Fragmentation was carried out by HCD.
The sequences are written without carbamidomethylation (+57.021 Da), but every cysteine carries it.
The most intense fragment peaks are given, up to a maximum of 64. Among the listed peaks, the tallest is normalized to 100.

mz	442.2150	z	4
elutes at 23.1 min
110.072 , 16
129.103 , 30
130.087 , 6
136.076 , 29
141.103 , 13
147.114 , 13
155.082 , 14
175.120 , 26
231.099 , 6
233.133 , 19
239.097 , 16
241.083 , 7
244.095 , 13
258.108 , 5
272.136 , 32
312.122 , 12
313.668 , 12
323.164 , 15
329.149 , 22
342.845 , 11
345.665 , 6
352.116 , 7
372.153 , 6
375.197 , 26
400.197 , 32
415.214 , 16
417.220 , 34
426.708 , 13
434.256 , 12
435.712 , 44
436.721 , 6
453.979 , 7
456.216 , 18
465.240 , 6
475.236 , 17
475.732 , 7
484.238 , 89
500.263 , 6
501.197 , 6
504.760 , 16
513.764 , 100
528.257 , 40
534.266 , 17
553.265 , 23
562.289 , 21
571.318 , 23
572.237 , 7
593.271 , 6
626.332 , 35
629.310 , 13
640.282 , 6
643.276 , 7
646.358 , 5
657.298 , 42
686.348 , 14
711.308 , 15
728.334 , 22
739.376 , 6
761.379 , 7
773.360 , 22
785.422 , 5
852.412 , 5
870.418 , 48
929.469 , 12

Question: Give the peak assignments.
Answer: 147.114 -> y_1 +K; 415.214 -> y_3 +HM; 629.310 -> y_5 +VD; 773.360 -> y_7 +GS; 870.418 -> y_8 +P; 435.712 -> y_8^2; 484.238 -> y_9^2 +P; 323.164 -> y_9^3; 456.216 -> y_13^3; 272.136 -> b_2 +RD; 400.197 -> b_3 +Q; 528.257 -> b_4 +Q; 657.298 -> b_5 +E; 329.149 -> b_5^2; 728.334 -> b_6 +A; 129.103 -> y_1-18; 130.087 -> y_1-17; 852.412 -> y_8-18; 426.708 -> y_8-18^2; 475.236 -> y_9-18^2; 711.308 -> b_6-17; 500.263 -> a_4; 155.082 -> internal PG; 244.095 -> internal DQ; 258.108 -> internal QE; 372.153 -> internal DQQ; 501.197 -> internal DQQE; 553.265 -> internal PPGSVD; 593.271 -> internal PGSVDH; 110.072 -> immonium H

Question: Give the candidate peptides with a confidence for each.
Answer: RDQQEAAPPGSVDHMK
P(correct): 0.99
Alternatives: none in contention

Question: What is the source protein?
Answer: Cingulin (CGN, Q9P2M7), residues 300 to 315.

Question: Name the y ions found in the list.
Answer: y1, y3, y5, y7, y8, y9 and y13.

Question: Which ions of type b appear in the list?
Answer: b2, b3, b4, b5 and b6.

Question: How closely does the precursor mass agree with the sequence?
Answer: Computed m/z 442.2126, giving +5.4 ppm error.